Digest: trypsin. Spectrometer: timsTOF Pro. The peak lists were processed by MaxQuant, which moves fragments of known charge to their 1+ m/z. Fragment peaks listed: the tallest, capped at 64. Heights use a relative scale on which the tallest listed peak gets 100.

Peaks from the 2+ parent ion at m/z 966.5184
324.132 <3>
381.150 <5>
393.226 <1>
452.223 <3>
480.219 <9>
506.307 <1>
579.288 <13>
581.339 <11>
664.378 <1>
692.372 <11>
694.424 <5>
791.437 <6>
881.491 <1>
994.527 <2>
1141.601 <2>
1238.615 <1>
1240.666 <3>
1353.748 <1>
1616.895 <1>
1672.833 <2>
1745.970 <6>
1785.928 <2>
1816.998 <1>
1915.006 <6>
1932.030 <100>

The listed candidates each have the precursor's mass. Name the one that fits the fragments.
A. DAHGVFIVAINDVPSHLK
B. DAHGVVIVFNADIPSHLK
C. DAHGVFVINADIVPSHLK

Selected: B, DAHGVVIVFNADIPSHLK. Matches among the b and y ions: 8 for A, 17 for B and 8 for C.

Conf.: firm
Peak identities: 324.132 b3; 381.150 b4; 393.226 HGVV internal; 452.223 a5; 480.219 b5; 579.288 b6; 581.339 y5; 664.378 a7; 692.372 b7; 694.424 y6; 791.437 b8; 994.527 y9; 1141.601 y10; 1238.615 b12; 1240.666 y11; 1353.748 y12; 1672.833 b16; 1745.970 y16; 1785.928 b17; 1816.998 y17; 1932.030 parent